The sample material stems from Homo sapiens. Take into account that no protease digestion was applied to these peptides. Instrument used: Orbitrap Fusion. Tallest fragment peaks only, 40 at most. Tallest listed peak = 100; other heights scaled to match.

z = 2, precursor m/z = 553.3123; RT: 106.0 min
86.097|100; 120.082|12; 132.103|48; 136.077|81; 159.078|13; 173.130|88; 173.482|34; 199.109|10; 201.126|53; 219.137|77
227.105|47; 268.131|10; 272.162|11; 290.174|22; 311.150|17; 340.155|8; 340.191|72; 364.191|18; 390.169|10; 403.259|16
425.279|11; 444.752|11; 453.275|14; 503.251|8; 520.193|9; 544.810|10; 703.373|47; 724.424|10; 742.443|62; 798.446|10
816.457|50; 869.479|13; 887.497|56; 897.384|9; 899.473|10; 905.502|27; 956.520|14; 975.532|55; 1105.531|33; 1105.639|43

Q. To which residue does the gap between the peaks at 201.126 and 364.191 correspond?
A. The separation is 163.065, consistent with tyrosine (Y) at residue mass 163.063.

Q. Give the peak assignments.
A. y(1) +I (132.103), y(2) +S (219.137), y(3) +A (290.174), y(4) +I (403.259), y(7) +PEL (742.443), y(8) +Y (905.502), b(2) +SL (201.126), b(3) +Y (364.191), b(6) +PEL (703.373), b(7) +I (816.457), b(8) +A (887.497), y(3)-H2O (272.162), b(7)-H2O (798.446), b(8)-H2O (869.479), b(9)-H2O (956.520), a(2) (173.130), int AS (159.078), int PE-CO (199.109), int PE (227.105), int PEL (340.191), int YPE (390.169), int PELI (453.275), imm. L/I (86.097), imm. Y (136.077)

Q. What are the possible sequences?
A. SLYPELIASI
Confidence: 99%
Could also be: none